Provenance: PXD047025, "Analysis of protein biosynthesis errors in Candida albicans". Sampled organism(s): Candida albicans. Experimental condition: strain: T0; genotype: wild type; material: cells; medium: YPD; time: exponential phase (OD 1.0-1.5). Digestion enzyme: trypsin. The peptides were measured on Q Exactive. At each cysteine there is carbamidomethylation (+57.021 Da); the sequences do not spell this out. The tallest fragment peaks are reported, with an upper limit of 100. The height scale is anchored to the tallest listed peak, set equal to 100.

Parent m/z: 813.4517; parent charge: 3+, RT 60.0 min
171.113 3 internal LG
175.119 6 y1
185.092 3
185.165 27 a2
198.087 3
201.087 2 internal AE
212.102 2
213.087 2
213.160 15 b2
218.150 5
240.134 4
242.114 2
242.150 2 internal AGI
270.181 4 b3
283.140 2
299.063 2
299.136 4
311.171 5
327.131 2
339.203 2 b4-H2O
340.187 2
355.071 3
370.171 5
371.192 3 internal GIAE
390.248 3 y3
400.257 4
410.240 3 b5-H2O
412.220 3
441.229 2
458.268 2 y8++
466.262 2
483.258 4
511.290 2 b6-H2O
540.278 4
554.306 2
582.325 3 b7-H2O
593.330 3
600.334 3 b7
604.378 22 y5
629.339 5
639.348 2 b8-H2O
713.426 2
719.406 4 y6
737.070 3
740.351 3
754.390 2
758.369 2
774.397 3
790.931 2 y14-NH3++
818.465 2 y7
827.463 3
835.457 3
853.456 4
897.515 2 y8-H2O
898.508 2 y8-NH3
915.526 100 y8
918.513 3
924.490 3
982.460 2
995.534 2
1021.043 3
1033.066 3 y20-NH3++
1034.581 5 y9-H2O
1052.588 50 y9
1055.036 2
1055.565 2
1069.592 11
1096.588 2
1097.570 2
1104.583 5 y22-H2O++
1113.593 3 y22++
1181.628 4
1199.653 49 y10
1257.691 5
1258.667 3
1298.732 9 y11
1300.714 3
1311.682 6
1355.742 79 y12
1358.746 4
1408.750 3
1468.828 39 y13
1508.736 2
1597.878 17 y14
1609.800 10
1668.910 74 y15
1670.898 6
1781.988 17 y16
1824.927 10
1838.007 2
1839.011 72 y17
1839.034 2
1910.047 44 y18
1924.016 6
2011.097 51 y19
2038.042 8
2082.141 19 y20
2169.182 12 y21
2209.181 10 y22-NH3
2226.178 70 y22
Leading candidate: VLGSATAGIAEIGVFHPVDTISKR
Probability correct: 0.99
Monoisotopic mass: 2437.3329 Da | Cleavages seen: 20 of 23 | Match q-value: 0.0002 | Neutral mass: 2437.333 Da | Order not shown by the fragments: V1-L2, T20-I21, S22-K23
Probably mixed in: DPNANVSKPIRFDWSDEFVAK (3+, m/z 812.41): b2 at 213.087, y2 at 218.150, b3 at 327.131, y5 at 593.330, y13 at 1609.800, y15 at 1824.927, y17 at 2038.042